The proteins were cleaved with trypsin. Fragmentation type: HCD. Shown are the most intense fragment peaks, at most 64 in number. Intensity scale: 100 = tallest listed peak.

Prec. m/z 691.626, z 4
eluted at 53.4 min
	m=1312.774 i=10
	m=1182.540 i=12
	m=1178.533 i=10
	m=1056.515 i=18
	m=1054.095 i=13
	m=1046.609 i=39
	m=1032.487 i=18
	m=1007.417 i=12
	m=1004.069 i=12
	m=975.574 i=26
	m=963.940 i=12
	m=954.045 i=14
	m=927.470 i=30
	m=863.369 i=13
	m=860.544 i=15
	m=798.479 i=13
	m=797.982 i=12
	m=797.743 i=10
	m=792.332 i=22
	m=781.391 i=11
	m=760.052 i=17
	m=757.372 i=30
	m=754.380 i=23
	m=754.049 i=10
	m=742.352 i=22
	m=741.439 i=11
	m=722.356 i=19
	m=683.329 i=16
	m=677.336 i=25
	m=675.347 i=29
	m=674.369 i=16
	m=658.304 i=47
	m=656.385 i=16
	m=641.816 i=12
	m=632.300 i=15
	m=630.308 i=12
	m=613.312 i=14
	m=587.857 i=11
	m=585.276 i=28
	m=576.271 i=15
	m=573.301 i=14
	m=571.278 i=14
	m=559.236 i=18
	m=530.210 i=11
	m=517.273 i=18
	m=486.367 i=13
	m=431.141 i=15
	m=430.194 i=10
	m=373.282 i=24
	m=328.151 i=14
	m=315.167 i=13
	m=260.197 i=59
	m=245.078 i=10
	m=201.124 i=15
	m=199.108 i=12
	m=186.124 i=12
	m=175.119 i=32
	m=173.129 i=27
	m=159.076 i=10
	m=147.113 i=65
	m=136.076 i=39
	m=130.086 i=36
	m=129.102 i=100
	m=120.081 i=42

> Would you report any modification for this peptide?
No modification to report.

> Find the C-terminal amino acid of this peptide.
Lysine, i.e. K.

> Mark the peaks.
y1 147.113 | y2 260.197 | y3 373.282 | y4 486.367 | y8 860.544 | y9 975.574 | y10 1046.609 | y11²⁺ 587.857 | y12²⁺ 656.385 | y14²⁺ 741.439 | y15²⁺ 797.982 | y19²⁺ 1004.069 | b2 186.124 | b3 315.167 | b4 430.194 | b5 559.236 | b6 658.304 | b7 757.372 | b10 1032.487 | b11²⁺ 585.276 | b12²⁺ 641.816 | b13²⁺ 677.336 | b16³⁺ 573.301 | b21³⁺ 722.356 | b22³⁺ 760.052 | b23³⁺ 797.743 | y1-H2O 129.102 | y1-NH3 130.086 | b11-H2O²⁺ 576.271 | a6 630.308 | int VT-CO 173.129 | int VT 201.124 | int ED 245.078 | int GEDE 431.141 | y15²⁺ iso1 798.479

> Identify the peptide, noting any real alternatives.
KGEDEVVTSSHLAVHKADSSSILIIK
Confidence: 99%
Probably co-isolated: FGYVQHYGLGSAC(cam)DNVER (3+), giving y1 175.119 | y4 517.273 | y5 632.300 | y6 792.332 | y7 863.369 | y9 1007.417